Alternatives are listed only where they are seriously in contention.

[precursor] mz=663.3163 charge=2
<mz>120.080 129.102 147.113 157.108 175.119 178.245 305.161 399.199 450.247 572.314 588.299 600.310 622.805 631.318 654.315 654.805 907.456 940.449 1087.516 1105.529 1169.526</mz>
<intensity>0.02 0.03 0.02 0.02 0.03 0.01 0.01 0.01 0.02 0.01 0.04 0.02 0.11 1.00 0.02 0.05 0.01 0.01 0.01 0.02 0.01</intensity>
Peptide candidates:
- RNSLEM[Oxidation]EQFR | 0.90
Molecular formula: C54H88N18O19S
Monoisotopic mass: 1324.6194 Da
Bond coverage: 4 of 9
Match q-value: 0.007
Observed mass: 1324.618 Da
Annotation:
175.119	y1
450.247	y3
1169.526	y9
600.310	b5
157.108	y1-H2O
305.161	y2-NH3
1105.529	y9-CH4SO
940.449	b8-CH4SO
1087.516	b9-CH4SO
572.314	a5
631.318	parent-CH4SO^2
654.315	parent-H2O^2
654.805	parent-NH3^2
120.080	F immonium

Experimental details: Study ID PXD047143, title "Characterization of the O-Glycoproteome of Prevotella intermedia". The specimen is from Prevotella intermedia ATCC 25611 = DSM 20706. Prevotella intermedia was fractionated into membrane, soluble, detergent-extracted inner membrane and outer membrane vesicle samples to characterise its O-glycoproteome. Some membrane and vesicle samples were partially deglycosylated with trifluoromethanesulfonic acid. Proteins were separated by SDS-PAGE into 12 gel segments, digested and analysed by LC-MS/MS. The sample: strain: ATCC 25611. Cleaved with trypsin. The instrument in this experiment was Orbitrap Fusion Lumos.